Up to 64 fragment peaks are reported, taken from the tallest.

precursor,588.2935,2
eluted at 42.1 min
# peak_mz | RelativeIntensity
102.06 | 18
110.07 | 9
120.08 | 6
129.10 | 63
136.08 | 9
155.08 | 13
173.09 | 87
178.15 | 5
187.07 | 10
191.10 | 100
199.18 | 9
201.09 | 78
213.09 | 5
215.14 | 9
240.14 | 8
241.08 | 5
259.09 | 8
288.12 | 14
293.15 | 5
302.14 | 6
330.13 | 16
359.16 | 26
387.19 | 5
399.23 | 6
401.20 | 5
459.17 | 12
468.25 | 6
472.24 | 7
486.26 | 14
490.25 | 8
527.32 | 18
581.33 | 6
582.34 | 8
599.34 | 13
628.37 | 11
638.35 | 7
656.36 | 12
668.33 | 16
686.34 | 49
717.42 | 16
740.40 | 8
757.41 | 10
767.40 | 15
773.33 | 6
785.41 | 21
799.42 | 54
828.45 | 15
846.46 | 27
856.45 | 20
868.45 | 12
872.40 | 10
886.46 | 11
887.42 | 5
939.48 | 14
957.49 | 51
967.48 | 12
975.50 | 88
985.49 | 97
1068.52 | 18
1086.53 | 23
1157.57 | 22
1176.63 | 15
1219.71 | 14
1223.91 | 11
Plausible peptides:
1) AEEEKVLGETA | very strong
PTMs: none
Monoisotopic mass: 1174.5717 Da
Mass error: +0.6 ppm
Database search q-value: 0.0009
Observed mass: 1174.572 Da
Stretches of unproven order: A1-E2, K5-V6
Fragment annotation:
mz,ion
191.10,y2
490.25,y5
717.42,y7
846.46,y8
975.50,y9
201.09,b2
330.13,b3
459.17,b4
686.34,b6
799.42,b7
856.45,b8
985.49,b9
1086.53,b10
359.16,y4-H2O
472.24,y5-H2O
828.45,y8-H2O
957.49,y9-H2O
668.33,b6-H2O
967.48,b9-H2O
1068.52,b10-H2O
173.09,a2
302.14,a3
187.07,internal GE
241.08,internal EE-H2O
259.09,internal EE
288.12,internal GET
387.19,internal EEK
399.23,internal VLGE
401.20,internal LGET
486.26,internal EEKV
102.06,immonium E

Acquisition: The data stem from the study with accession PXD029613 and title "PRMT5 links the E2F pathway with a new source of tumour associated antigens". This sample is of Homo sapiens origin. Experimental condition: strain: HCT116; material: colon cancer cells. Take into account that no protease digestion was applied to these peptides. Analysis was carried out on Orbitrap Fusion Lumos.